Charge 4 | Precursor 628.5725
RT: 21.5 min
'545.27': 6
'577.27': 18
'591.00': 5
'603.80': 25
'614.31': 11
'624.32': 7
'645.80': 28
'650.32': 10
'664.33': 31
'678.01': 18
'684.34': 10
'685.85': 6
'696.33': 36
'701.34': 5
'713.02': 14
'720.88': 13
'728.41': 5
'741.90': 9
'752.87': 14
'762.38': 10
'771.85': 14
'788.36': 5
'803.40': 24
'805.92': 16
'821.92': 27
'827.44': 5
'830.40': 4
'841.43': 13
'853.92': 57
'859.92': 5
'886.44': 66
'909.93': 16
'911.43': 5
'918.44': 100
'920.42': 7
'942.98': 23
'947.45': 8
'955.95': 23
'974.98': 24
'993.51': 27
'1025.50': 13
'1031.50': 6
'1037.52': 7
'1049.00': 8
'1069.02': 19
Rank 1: VKFSTIETTLTHSSPM(ox)SYGRPR (prob. 90%)
Modifications: oxidation on M16 | Chemical formula: C109H175N31O35S | Calculated mass: 2510.2588 Da | Precursor mass error: +0.8 ppm | Matched intensity: 69% | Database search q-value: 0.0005 | Measured neutral mass: 2510.261 Da | Order taken from the database: V1-F3, S13-R22
Fragment matches: 577.27: y10(2+) | 645.80: y11(2+) | 696.33: y12(2+) | 752.87: y13(2+) | 803.40: y14(2+) | 853.92: y15(2+) | 918.44: y16(2+) | 974.98: y17(2+) | 650.32: y17(3+) | 1025.50: y18(2+) | 1069.02: y19(2+) | 713.02: y19(3+) | 664.33: y12-64(2+) | 821.92: y15-64(2+) | 886.44: y16-64(2+) | 909.93: y16-17(2+) | 942.98: y17-64(2+) | 993.51: y18-64(2+) | 624.32: p-17(4+)

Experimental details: The sample was prepared from Arabidopsis thaliana. Conditions of this sample: material: rosette leaf, StrepTactin affinity eluate. enzyme=trypsin. Source instrument: Q Exactive.